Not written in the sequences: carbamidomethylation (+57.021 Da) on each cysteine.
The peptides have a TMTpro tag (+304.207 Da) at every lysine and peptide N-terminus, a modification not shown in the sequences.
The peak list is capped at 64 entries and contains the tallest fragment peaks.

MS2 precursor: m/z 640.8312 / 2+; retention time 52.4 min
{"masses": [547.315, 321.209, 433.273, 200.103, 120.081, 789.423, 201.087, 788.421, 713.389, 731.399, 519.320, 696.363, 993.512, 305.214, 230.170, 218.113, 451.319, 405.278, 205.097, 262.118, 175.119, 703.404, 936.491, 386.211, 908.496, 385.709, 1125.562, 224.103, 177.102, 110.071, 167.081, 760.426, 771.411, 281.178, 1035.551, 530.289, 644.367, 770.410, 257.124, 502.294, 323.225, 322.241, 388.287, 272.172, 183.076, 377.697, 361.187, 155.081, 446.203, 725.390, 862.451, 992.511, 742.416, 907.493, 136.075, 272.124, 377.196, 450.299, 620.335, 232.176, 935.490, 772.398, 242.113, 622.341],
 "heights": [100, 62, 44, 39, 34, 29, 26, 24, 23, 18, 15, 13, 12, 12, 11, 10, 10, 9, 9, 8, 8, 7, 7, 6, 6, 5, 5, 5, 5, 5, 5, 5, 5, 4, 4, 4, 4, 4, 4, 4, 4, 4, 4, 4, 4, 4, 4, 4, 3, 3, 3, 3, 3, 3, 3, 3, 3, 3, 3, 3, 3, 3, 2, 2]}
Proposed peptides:
- QNPSGFGAQA (99%)
Formula: C49[13C]7H86N14[15N]2O18
Error: -0.2 ppm
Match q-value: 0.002
Protein match: UDP-glucose 4-epimerase (Gale, Q8R059)
Location: 338-347
Taxon: Mus musculus
Precursor neutral mass: 1279.648 Da
Peak identities: 218.113 is y_2, 433.273 is b_1, 547.315 is b_2, 644.367 is b_3, 731.399 is b_4, 788.421 is b_5, 935.490 is b_6, 992.511 is b_7, 200.103 is y_2-H2O, 201.087 is y_2-NH3, 272.124 is y_3-NH3, 530.289 is b_2-NH3, 713.389 is b_4-H2O, 770.410 is b_5-H2O, 405.278 is a_1, 519.320 is a_2, 703.404 is a_4, 760.426 is a_5, 907.493 is a_6, 177.102 is int GF-CO, 205.097 is int GF, 224.103 is int PSG-H2O, 242.113 is int PSG, 257.124 is int GAQ, 262.118 is int GFG, 446.203 is int PSGFG, 120.081 is immonium F, 305.214 is whole tag

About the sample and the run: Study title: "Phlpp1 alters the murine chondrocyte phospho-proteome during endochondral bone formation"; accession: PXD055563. Species sampled: Mus musculus. Conditions of this sample: material: chondrocytes; extract: total protein (unenriched); fraction: 09. Digest: trypsin. Tandem mass spectra were obtained on Orbitrap Fusion Lumos.